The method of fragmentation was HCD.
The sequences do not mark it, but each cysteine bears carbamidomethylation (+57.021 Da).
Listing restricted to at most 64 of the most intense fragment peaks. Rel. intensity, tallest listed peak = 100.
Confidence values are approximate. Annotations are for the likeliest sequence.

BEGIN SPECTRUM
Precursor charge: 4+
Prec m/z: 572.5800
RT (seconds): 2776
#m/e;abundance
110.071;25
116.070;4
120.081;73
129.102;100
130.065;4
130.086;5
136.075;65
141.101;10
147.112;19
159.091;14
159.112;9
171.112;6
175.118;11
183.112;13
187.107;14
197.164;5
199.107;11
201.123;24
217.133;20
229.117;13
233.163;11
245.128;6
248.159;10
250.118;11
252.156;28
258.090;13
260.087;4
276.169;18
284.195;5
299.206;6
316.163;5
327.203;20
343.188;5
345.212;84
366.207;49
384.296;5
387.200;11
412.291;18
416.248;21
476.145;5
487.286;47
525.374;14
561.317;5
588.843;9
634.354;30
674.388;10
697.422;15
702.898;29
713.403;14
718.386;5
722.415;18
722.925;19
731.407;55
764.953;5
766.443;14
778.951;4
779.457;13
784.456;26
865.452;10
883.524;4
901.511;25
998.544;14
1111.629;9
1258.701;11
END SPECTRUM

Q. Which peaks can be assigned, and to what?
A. 147.112 -> y_1 +K; 248.159 -> y_2 +T; 345.212 -> y_3 +P; 416.248 -> y_4 +A; 487.286 -> y_5 +A; 634.354 -> y_6 +F; 731.407 -> y_7 +P; 366.207 -> y_7++; 901.511 -> y_9 +GI; 588.843 -> y_11++ +FK; 702.898 -> y_13++ +DI; 299.206 -> b_3 +KLG; 412.291 -> b_4 +L; 525.374 -> b_5 +L; 697.422 -> b_7 +GD; 784.456 -> b_8 +S; 883.524 -> b_9 +V; 998.544 -> b_10 +D; 1111.629 -> b_11 +I; 1258.701 -> b_12 +F; 722.415 -> b_14++ +KG; 778.951 -> b_15++ +I; 129.102 -> y_1-H2O; 130.086 -> y_1-NH3; 116.070 -> y_2-NH3++; 327.203 -> y_3-H2O; 713.403 -> y_7-H2O; 141.101 -> b_3-H2O++; 766.443 -> b_8-H2O; 384.296 -> a_4; 159.112 -> int SV-CO; 171.112 -> int LG; 187.107 -> int SV; 199.107 -> int PT; 201.123 -> int DI-CO; 217.133 -> int PF-CO; 229.117 -> int DI; 245.128 -> int PF; 260.087 -> int GDS; 276.169 -> int FK; 284.195 -> int LGL; 316.163 -> int PFA; 387.200 -> int PFAA; 120.081 -> F immonium

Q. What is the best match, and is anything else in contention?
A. KLGLLGDSVDIFKGIPFAAPTK [99%]

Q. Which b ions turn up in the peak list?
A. b3, b4, b5, b7, b8, b9, b10, b11, b12, b14 and b15.

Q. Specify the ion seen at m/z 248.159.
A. That peak, m/z 248.159, is y_2: the last 2 residues (TK), charge 1+.